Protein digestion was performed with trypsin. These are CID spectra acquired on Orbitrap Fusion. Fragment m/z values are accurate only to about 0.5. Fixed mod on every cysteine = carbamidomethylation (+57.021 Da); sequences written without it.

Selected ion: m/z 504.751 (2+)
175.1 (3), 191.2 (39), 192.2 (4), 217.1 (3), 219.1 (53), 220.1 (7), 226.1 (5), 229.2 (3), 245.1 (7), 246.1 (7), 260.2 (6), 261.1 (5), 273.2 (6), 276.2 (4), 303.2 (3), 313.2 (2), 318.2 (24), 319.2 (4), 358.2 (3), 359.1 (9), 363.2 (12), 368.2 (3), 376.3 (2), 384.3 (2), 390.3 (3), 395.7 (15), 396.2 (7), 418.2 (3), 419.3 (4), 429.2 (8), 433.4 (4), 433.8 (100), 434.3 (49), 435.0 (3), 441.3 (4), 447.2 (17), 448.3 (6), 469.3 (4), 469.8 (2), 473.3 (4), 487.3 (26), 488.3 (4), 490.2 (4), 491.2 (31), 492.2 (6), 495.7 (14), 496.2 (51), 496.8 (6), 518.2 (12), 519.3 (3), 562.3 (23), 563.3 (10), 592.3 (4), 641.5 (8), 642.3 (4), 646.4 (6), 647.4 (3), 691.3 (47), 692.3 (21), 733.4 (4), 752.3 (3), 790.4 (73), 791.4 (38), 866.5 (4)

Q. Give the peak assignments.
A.
a2: 191.2
b2: 219.1
y2: 276.2
b3: 318.2
y3: 363.2
y8^2: 395.7
a4: 419.3
b4-18: 429.2
y4: 434.3
b4: 447.2
b4 iso1: 448.3
y9^2: 469.3
y5-18: 473.3
y5: 491.2
y5 iso1: 492.2
parent-18^2: 496.2
b5: 518.2
b5 iso1: 519.3
y6: 562.3
y6 iso1: 563.3
b7: 646.4
b7 iso1: 647.4
y7: 691.3
y7 iso1: 692.3
b8: 733.4
y8: 790.4
y8 iso1: 791.4

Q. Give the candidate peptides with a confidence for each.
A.
  AFVEAGASEK: 99%